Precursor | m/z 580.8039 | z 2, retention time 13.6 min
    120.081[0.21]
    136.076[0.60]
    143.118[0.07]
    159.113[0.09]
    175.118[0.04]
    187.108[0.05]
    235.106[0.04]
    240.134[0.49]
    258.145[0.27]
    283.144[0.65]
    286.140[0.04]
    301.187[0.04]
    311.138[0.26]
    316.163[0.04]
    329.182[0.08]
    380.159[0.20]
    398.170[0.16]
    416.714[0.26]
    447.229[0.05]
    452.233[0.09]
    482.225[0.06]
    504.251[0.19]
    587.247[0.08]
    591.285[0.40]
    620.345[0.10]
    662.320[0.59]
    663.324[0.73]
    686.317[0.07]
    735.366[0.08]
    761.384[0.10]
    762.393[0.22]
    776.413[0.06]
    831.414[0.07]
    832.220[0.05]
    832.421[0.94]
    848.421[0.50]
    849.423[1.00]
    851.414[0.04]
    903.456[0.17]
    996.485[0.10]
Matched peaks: 620.345 y5; 735.366 y6; 832.421 y7; 416.714 y7(2+); 903.456 y8; 452.233 y8(2+); 258.145 b3; 329.182 b4; 240.134 b3-H2O; 996.485 b10-H2O; 301.187 a4; 587.247 int PDTC(+71.04)V; 686.317 int PDTC(+71.04)VV
Matches:
- GSLAPDTC(+71.04)VVK - doubtful, 35%
Observed mass: 1159.593 Da

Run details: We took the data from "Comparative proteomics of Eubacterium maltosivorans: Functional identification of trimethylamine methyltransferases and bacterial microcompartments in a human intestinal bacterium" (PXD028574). Species of origin: Eubacterium maltosivorans. Recorded for this sample: material: cells; medium: basal medium with 2.5 g/L peptone and 2.5 g/L yeast extract; treatment: betaine; dose: 20 mM; time: late exponential phase. The proteins were cleaved with trypsin. Spectra from Orbitrap Exploris 480, fragmentation method HCD.